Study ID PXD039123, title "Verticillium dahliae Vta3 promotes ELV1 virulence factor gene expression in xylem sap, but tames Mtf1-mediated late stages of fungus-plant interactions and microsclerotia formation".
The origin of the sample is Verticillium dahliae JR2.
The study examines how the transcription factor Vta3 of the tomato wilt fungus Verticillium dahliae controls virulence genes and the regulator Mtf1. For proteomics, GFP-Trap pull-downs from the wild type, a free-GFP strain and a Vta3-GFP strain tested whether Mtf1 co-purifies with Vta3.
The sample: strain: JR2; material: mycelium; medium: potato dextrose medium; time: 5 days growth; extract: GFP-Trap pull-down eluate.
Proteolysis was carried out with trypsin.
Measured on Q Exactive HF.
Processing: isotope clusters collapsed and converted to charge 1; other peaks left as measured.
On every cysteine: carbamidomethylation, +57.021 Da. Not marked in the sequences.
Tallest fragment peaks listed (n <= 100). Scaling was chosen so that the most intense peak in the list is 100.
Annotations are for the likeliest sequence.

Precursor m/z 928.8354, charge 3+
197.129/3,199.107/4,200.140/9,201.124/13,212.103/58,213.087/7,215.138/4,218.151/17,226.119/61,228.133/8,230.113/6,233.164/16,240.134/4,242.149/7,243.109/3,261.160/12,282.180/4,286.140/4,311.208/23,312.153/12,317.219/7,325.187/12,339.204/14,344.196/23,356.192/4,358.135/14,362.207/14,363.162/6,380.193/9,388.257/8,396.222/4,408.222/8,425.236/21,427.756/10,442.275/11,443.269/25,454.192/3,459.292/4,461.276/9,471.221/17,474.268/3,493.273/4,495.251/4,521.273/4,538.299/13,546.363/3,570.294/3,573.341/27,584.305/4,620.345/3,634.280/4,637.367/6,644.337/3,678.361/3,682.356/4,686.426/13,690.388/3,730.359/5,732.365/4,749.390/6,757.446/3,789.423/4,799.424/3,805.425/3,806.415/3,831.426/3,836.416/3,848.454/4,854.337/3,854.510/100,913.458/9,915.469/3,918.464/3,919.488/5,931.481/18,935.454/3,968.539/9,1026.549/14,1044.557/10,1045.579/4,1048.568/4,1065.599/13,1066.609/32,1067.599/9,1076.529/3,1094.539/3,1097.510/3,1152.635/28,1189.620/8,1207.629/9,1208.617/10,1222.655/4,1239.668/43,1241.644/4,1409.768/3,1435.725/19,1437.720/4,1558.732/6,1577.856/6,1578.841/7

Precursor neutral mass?
The neutral mass is 2783.484 Da, from (m/z − 1.00728) × 3.

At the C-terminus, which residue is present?
Lysine [K].

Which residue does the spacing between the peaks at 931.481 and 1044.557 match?
Gap: 113.076 | Match: leucine or isoleucine (L/I) | Residue mass: 113.084

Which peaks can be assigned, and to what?
y2 +AK 218.151 | y3 +V 317.219 | y4 +A 388.257 | y5 +A 459.292 | y6 +N 573.341 | y7 +L 686.426 | y8 +A 757.446 | y9 +P 854.510 | y9^2 427.756 | y10 +N 968.539 | y11 +P 1065.599 | y12 +S 1152.635 | y13 +S 1239.668 | y13^2 620.345 | y15 +GI 1409.768 | y17 +PA 1577.856 | y17^2 789.423 | b2 +FL 261.160 | b3 +T 362.207 | b4 +V 461.276 | b8 931.481 | b9 +I 1044.557 | b10 +Y 1207.629 | y2-H2O 200.140 | y2-NH3 201.124 | y11-NH3 1048.568 | y13-NH3 1222.655 | b3-H2O 344.196 | b4-H2O 443.269 | b7-NH3 799.424 | b9-H2O 1026.549 | b10-H2O 1189.620 | a2 233.164 | int LT-H2O 197.129 | int PN 212.103 | int LT 215.138 | int PAG 226.119 | int IN 228.133 | int AGI 242.149 | int NQ 243.109 | int PAL 282.180 | int PAGI 339.204 | int INQ 356.192 | int NQD 358.135 | int PNPA 380.193 | int NPAL 396.222 | int INQD 471.221 | int PNPAL 493.273 | int PALNAA 538.299

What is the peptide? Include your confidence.
FLTVINQDIYPAGISSPNPALNAAVAK
How sure: 0.99
Close rivals: none

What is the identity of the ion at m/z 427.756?
m/z 427.756, ion y9^2, the last 9 residues (PALNAAVAK), charge 2+.

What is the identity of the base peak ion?
The m/z 854.510 peak is y9, meaning the last 9 residues (PALNAAVAK), charge 1+.

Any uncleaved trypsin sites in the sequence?
Count: 0.

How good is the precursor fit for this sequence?
The calculated m/z comes out at 928.8359, for an error of -0.5 ppm.